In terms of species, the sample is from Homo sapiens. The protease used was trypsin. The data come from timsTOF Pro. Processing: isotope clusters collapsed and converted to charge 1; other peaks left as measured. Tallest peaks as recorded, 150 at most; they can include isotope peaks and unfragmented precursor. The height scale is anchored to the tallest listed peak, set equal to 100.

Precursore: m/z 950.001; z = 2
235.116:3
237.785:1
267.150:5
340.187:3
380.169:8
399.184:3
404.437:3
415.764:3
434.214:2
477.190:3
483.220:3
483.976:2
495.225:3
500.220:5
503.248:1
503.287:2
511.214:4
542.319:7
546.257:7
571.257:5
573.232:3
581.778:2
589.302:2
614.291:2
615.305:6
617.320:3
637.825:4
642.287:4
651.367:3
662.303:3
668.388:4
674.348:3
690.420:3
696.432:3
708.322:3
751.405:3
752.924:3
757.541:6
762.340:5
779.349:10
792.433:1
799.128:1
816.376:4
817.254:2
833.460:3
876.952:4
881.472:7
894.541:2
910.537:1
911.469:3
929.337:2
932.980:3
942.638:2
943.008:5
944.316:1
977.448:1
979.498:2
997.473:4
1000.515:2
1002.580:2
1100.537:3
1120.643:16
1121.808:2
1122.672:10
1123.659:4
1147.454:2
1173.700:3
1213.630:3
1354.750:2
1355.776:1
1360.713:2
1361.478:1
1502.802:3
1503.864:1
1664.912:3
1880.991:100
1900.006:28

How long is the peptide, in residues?
Its length is 15 residues.

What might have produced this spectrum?
HPYFYAPELLFFAKR (99%)

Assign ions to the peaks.
235.116 → b2
380.169 → b3-H2O
503.287 → y8-H2O++
651.367 → y5-NH3
668.388 → y5
708.322 → b5
751.405 → y12++
779.349 → b6
881.472 → y14++
894.541 → y7
1100.537 → b9-H2O
1120.643 → y9
1173.700 → y10-H2O
1354.750 → y11
1664.912 → y13

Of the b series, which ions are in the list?
b2, b5 and b6.

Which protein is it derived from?
Albumin (ALB, P02768), residues 170 to 184.

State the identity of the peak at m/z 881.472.
For m/z 881.472, the assignment is y14++: the last 14 residues (PYFYAPELLFFAKR), charge 2+.

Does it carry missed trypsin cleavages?
1: after K14.